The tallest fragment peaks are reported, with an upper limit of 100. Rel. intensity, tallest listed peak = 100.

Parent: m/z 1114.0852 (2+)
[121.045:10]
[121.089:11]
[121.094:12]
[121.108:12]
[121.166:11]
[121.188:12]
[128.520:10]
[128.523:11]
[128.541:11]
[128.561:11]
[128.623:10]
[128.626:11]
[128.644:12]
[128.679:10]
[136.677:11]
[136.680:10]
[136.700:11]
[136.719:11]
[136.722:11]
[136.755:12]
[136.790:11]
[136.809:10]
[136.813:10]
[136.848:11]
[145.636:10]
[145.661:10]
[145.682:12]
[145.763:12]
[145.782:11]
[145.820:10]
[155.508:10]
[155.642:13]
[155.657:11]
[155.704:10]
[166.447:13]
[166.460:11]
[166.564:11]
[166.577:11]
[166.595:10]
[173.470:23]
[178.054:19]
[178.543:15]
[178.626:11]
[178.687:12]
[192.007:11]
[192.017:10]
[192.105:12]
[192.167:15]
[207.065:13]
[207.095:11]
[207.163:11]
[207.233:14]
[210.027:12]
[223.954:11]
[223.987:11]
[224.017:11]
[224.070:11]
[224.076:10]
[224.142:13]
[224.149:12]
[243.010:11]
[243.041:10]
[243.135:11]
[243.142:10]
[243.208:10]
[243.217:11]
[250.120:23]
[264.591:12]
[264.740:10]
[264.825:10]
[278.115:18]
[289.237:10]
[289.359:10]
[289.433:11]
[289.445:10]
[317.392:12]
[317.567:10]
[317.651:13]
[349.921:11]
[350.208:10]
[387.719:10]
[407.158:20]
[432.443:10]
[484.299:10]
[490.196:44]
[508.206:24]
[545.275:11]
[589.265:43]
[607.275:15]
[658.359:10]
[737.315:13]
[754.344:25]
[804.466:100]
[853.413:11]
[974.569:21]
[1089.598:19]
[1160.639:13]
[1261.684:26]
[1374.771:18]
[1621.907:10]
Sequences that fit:
1) [+57.0215]-GYETVFVITADGIPYNGLIK, probability 75%
Marked peaks: [(804.466, "y7"), (974.569, "y9 +GI"), (1089.598, "y10 +D"), (1160.639, "y11 +A"), (1261.684, "y12 +T"), (1374.771, "y13 +I"), (278.115, "b2 +[+57.0215]-GY"), (407.158, "b3 +E"), (508.206, "b4 +T"), (607.275, "b5 +V"), (754.344, "b6 +F"), (853.413, "b7 +V"), (490.196, "b4-H2O"), (589.265, "b5-H2O"), (250.120, "a2"), (545.275, "PYNGL internal"), (658.359, "PYNGLI internal")]

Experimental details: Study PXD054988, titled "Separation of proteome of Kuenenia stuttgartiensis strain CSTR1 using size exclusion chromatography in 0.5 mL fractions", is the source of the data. The sample is from Candidatus Kuenenia stuttgartensis. The sample: run type: fraction series; strain: CSTR1; material: cell extract; extract: size exclusion fraction F3 (0.5 mL); fraction: F3. For digestion, trypsin was used. Instrument: Orbitrap Fusion; fragmentation: HCD.